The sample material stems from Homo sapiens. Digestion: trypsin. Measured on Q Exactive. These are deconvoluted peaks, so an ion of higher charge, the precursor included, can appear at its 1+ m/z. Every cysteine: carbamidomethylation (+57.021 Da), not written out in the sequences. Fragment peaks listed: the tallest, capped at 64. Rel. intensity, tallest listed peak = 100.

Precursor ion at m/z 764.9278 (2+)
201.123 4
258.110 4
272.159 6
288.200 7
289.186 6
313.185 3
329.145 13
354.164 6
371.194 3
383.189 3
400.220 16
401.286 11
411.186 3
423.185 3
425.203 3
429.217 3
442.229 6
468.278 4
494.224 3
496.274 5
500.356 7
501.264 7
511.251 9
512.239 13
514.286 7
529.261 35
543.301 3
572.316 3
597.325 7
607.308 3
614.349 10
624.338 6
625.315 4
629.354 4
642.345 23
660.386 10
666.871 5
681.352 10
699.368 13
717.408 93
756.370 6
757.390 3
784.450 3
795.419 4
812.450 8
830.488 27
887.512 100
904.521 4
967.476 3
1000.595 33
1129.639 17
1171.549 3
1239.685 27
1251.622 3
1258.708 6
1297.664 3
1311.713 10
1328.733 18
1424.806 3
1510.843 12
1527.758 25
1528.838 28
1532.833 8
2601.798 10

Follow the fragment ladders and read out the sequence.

The precursor has m/z 764.9278 and charge 2+, which gives a neutral mass of 1527.841 Da.

Reading from the C-terminal end, the y series starts at water plus a proton (19.018):
y2 288.200: +269.182 = a gap that may be L/I + R (this step gives no order)
y3 401.286: +113.086 = L/I
y4 500.356: +99.070 = V
y5 660.386: +160.030 = C(+57.02)
y6 717.408: +57.022 = G
y7 830.488: +113.080 = L/I
y8 887.512: +57.024 = G
y9 1000.595: +113.083 = L/I
y10 1129.639: +129.044 = E
y12 1328.733: +199.094 = a gap that may be A + Q (this step gives no order)
From the last y ion to the intact peptide (MH+): 200.12 = a gap that may be L/I + S, or T + V (this step gives no order)

b ions in order from the N-terminus, measured from a proton (1.007):
b2 201.123: +200.116 = a gap that may be L/I + S, or T + V (this step gives no order)
b3 272.159: +71.036 = A
b4 400.220: +128.061 = Q
b5 529.261: +129.041 = E
b6 642.345: +113.084 = L/I
b7 699.368: +57.023 = G
b8 812.450: +113.082 = L/I

From these steps alone: (200.116 Da)AQELGLGCVL(269.182 Da). Leu and Ile weigh the same, so both are written L.

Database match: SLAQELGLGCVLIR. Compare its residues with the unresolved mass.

Gap 200.116 -> SL (200.116)
Gap 269.182 -> IR (269.185)
Whole peptide: calculated 1527.844 Da, measured 1527.841.

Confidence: 0.99
Assignments: 887.51: y8, 717.41: y6, 529.26: b5, 1000.60: y9, 830.49: y7, 1239.69: y11-H2O, 642.35: b6, 1328.73: y12, 1129.64: y10, 400.22: b4, 699.37: b7, 329.15: AQE internal, 512.24: b5-NH3, 401.29: y3, 660.39: y5, 681.35: b7-H2O, 1311.71: y12-NH3, 614.35: a6, 511.25: b5-H2O, 812.45: b8, 288.20: y2, 501.26: a5, 500.36: y4, 272.16: b3, 442.23: LAQE internal, 624.34: b6-H2O, 258.11: QE internal, 625.32: b6-NH3, 629.35: y11^2+, 201.12: b2, 795.42: b8-NH3, 383.19: b4-NH3, 371.19: QEL internal, 313.19: LAQ internal, 784.45: a8